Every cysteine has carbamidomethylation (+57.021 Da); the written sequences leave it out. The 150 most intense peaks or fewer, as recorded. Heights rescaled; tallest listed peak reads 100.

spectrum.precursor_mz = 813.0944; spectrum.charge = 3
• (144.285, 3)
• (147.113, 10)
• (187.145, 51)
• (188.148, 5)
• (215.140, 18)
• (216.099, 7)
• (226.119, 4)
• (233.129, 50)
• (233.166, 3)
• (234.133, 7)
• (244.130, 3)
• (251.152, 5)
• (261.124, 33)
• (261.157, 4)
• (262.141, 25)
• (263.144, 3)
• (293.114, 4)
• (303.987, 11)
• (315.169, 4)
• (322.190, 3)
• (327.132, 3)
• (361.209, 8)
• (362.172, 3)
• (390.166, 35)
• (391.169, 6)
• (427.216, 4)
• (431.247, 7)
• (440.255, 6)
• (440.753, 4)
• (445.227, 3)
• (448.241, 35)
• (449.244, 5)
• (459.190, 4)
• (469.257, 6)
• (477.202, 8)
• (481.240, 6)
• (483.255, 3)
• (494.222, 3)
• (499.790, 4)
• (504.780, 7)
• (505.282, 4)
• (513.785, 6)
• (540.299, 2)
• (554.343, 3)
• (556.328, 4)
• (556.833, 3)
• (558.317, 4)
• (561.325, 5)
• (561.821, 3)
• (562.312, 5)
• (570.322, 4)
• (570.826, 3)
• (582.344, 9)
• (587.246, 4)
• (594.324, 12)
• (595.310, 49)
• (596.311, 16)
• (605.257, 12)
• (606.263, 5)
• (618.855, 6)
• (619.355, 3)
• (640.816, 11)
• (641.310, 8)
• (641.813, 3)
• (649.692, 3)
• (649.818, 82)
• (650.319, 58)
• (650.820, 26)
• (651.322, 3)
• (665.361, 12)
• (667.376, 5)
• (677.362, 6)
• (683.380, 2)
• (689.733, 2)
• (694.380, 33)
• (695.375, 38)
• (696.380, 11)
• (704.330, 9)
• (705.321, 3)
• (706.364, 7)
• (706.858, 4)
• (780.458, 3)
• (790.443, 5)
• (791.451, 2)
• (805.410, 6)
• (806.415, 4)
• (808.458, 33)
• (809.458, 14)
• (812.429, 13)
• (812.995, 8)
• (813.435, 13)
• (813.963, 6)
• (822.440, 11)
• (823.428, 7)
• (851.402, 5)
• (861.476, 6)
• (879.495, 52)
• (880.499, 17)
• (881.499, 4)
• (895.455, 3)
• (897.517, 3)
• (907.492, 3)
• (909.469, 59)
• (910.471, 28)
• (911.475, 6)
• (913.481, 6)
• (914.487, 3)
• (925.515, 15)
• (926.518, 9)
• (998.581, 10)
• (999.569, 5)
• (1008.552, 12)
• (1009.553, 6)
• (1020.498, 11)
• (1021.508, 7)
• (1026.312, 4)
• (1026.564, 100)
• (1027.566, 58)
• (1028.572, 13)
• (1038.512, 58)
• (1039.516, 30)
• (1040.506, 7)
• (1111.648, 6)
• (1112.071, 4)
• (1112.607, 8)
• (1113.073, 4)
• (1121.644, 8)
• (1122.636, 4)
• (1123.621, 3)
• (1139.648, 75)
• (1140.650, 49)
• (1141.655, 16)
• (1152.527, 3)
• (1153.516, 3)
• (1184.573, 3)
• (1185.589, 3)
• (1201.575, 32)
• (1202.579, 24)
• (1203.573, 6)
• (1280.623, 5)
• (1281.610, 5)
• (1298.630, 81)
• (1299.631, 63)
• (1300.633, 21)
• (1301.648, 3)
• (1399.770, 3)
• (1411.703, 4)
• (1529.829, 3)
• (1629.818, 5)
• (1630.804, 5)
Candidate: TLTEIHIAFLPYESQVFSVDK
How sure: 99%
Error: +1.5 ppm; Share of listed intensity explained: 86%; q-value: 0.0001; Protein's organism: Danio rerio; Neutral mass: 2436.261 Da
Annotation:
mz,ion
147.113,y1 +K
262.141,y2 +D
361.209,y3 +V
448.241,y4 +S
595.310,y5 +F
694.380,y6 +V
822.440,y7 +Q
909.469,y8 +S
1038.512,y9 +E
1201.575,y10 +Y
1298.630,y11 +P
649.818,y11 2+
1411.703,y12 +L
706.364,y12 2+
1629.818,y14 +AF
1112.071,y19 2+
215.140,b2 +TL
445.227,b4 +TE
558.317,b5 +I
695.375,b6 +H
808.458,b7 +I
879.495,b8 +A
440.255,b8 2+
1026.564,b9 +F
513.785,b9 2+
1139.648,b10 +L
570.322,b10 2+
618.855,b11 2+ +P
1399.770,b12 +Y
244.130,y2-H2O
805.410,y7-NH3
1020.498,y9-H2O
1280.623,y11-H2O
1281.610,y11-NH3
640.816,y11-H2O 2+
427.216,b4-H2O
540.299,b5-H2O
677.362,b6-H2O
790.443,b7-H2O
861.476,b8-H2O
431.247,b8-H2O 2+
1008.552,b9-H2O
504.780,b9-H2O 2+
1121.644,b10-H2O
561.325,b10-H2O 2+
913.481,b16-NH3 2+
187.145,a2
667.376,a6
780.458,a7
1111.648,a10
216.099,internal SQ
233.129,internal PY-CO
251.152,internal IH
261.124,internal PY
293.114,internal YE
315.169,internal SQV
322.190,internal HIA
390.166,internal PYE
469.257,internal HIAF
477.202,internal PYES
481.240,internal TEIH
605.257,internal PYESQ
704.330,internal PYESQV
188.148,a2 iso1
234.133,internal PY-CO iso1
263.144,y2 iso1
391.169,internal PYE iso1
440.753,b8 2+ iso1
449.244,y4 iso1
505.282,b9-H2O 2+ iso1
561.821,b10-H2O 2+ iso1
570.826,b10 2+ iso1
596.311,y5 iso1
606.263,internal PYESQ iso1
619.355,b11 2+ iso1
650.319,y11 2+ iso1
650.820,y11 2+ iso2
651.322,y11 2+ iso3
696.380,b6 iso1
791.451,b7-H2O iso1
806.415,y7-NH3 iso1
809.458,b7 iso1
880.499,b8 iso1
881.499,b8 iso2
910.471,y8 iso1
911.475,y8 iso2
1009.553,b9-H2O iso1
1021.508,y9-H2O iso1
1027.566,b9 iso1
1028.572,b9 iso2
1039.516,y9 iso1
1140.650,b10 iso1
1141.655,b10 iso2
1202.579,y10 iso1
1203.573,y10 iso2
1299.631,y11 iso1
1300.633,y11 iso2

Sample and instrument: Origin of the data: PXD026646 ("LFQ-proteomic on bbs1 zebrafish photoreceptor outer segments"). Organism: Danio rerio. enzyme=trypsin. Recorded with HCD fragmentation (instrument: Q Exactive HF).